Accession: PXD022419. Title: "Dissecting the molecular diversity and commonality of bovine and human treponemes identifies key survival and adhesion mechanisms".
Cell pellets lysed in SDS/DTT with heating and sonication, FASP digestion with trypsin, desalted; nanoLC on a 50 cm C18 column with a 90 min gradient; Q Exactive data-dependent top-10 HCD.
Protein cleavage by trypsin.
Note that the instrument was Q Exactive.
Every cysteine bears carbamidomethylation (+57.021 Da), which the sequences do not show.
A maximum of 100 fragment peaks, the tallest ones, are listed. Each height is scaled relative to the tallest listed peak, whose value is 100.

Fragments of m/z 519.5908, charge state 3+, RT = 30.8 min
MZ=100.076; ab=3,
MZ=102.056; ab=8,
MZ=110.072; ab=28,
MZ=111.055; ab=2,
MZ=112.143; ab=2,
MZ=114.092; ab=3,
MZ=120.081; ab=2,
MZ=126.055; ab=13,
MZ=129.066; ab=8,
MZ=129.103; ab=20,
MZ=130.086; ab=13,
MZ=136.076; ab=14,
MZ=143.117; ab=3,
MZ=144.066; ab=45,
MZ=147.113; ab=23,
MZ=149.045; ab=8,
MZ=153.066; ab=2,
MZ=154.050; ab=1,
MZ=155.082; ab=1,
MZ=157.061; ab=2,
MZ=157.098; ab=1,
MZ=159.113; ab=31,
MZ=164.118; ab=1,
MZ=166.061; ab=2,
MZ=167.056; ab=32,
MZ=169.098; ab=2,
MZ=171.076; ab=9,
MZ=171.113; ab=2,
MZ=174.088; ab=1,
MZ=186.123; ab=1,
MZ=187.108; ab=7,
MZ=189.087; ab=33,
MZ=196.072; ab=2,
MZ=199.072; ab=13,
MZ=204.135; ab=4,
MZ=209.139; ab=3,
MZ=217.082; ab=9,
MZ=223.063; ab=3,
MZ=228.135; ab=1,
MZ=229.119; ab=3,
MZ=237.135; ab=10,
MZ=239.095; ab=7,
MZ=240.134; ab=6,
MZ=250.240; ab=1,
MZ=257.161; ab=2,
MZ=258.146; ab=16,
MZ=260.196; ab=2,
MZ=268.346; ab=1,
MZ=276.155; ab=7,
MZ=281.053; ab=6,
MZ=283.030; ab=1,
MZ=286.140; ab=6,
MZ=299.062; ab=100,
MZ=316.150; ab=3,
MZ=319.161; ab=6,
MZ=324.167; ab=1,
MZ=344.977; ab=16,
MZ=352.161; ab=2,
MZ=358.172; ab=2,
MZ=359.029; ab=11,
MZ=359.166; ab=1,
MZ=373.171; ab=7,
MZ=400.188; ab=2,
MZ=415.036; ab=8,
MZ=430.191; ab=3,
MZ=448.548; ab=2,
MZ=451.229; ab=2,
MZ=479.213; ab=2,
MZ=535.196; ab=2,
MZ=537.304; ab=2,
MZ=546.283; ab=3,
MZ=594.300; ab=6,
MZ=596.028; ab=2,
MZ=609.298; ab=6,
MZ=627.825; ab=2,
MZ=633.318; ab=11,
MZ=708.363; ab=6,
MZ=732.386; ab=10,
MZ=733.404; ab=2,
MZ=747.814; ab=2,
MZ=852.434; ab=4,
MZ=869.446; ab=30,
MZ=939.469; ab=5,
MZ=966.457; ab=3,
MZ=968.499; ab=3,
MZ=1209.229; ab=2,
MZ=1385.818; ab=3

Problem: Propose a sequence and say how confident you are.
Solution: DTSGIDVHVSGNVEK
Estimated confidence: very high

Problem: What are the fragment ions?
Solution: 147.113 [y1 +K], 276.155 [y2 +E], 546.283 [y5 +GNV], 633.318 [y6 +S], 732.386 [y7 +V], 869.446 [y8 +H], 968.499 [y9 +V], 217.082 [b2 +DT], 129.103 [y1-H2O], 130.086 [y1-NH3], 258.146 [y2-H2O], 199.072 [b2-H2O], 189.087 [a2], 286.140 [internal GID], 324.167 [internal HVS], 352.161 [internal DVH], 358.172 [internal VSGN], 373.171 [internal SGID], 451.229 [internal DVHV], 102.056 [imm E], 110.072 [imm H]

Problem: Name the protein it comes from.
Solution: Uncharacterized protein (TPE_0668, S6A840, Treponema pedis), residues 385 to 399.

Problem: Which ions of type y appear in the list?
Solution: y1, y2, y5, y6, y7, y8 and y9.

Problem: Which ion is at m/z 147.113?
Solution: m/z 147.113 is assigned as y1, that is, the last residue (K), charge 1+.